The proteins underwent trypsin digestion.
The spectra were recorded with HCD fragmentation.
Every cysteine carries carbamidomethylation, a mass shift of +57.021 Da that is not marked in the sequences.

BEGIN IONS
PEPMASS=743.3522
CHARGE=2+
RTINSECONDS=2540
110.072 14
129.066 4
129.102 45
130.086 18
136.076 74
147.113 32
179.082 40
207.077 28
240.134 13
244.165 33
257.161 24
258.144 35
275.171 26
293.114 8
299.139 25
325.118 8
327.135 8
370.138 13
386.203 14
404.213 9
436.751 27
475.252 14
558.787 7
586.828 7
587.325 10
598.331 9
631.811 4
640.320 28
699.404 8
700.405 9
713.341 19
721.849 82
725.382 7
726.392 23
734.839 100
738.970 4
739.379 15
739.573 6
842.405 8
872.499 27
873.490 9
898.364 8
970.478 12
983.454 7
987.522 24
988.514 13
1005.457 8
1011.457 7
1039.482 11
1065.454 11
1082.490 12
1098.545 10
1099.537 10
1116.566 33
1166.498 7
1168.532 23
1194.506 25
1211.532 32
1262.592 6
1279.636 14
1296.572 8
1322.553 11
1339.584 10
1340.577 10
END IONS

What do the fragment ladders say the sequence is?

Precursor at m/z 743.3522 and 2+, hence neutral mass 1484.690 Da.

y ladder (C-terminus first), start = water + proton (19.018):
y1 147.113: +128.095 = K
y2 275.171: +128.058 = Q
y3 404.213: +129.042 = E
y4 475.252: +71.039 = A
y(n) 872.499: +397.247 = an open gap
y(n) 987.522: +115.023 = D
y(n) 1116.566: +129.044 = E
y(n) 1279.636: +163.070 = Y
Gap between the last y ion and the whole peptide (MH+): 206.06 = Y with the terminal +43.01

From the N-terminus, the b series, with one proton (1.007) as its origin:
b1 207.077: +206.070 = Y with the terminal +43.01
b2 370.138: +163.061 = Y
b(n) 898.364: +528.226 = an open gap
b(n) 1011.457: +113.093 = L/I
b(n) 1082.490: +71.033 = A
b(n) 1211.532: +129.042 = E
b(n) 1339.584: +128.052 = Q
Difference between MH+ less water and the last b ion: 128.10 = K

Across the two ladders, b 898.364 to the complement of y 872.499: 284.16 = maybe Q + R; order not shown

What the steps support is (+43.01)-YYED(284.16 Da)LAEQK; they leave the rest open. Leu and Ile weigh the same, so both are written L.

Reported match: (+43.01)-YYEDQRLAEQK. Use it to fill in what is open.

284.16 Da is QR, whose residues add up to 284.160.
Total: 1484.690 Da calculated, 1484.690 Da from the precursor.

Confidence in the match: very high
Peak assignments:
mz,ion
147.113,y1
275.171,y2
404.213,y3
475.252,y4
872.499,y7
436.751,y7++
987.522,y8
1116.566,y9
558.787,y9++
1279.636,y10
640.320,y10++
207.077,b1
370.138,b2
898.364,b6
1011.457,b7
1082.490,b8
1211.532,b9
1339.584,b10
129.102,y1-H2O
130.086,y1-NH3
257.161,y2-H2O
258.144,y2-NH3
386.203,y3-H2O
1098.545,y9-H2O
1099.537,y9-NH3
1262.592,y10-NH3
631.811,y10-NH3++
1065.454,b8-NH3
1194.506,b9-NH3
1322.553,b10-NH3
179.082,a1
983.454,a7
734.839,precursor-NH3++
293.114,internal YE
136.076,imm Y
1340.577,b10 13C